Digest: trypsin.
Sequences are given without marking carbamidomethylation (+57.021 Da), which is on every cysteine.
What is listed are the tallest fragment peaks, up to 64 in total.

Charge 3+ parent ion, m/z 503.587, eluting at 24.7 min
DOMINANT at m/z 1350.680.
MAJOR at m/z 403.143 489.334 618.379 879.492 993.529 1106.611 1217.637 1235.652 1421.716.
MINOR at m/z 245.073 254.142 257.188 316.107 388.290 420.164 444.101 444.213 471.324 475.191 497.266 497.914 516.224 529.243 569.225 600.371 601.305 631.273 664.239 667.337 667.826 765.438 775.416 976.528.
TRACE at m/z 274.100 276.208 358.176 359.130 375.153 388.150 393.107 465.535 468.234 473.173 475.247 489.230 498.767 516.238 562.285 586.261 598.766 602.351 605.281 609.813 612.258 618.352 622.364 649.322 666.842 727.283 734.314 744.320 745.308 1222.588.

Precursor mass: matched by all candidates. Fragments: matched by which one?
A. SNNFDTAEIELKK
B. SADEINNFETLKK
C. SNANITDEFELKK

Answer: B
Matched b and y fragment ions: 2 for A, 15 for B and 3 for C.

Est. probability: 99%
Peak identities:
388.290 y3
489.334 y4
618.379 y5
765.438 y6
879.492 y7
993.529 y8
497.266 y8++
1106.611 y9
1235.652 y10
1350.680 y11
1421.716 y12
274.100 b3
403.143 b4
516.224 b5
744.320 b7
471.324 y4-H2O
600.371 y5-H2O
1217.637 y10-H2O
609.813 y10-NH3++
666.842 y11-H2O++
667.337 y11-NH3++
612.258 b6-H2O
727.283 b7-NH3
497.914 p-NH3+++
245.073 int DE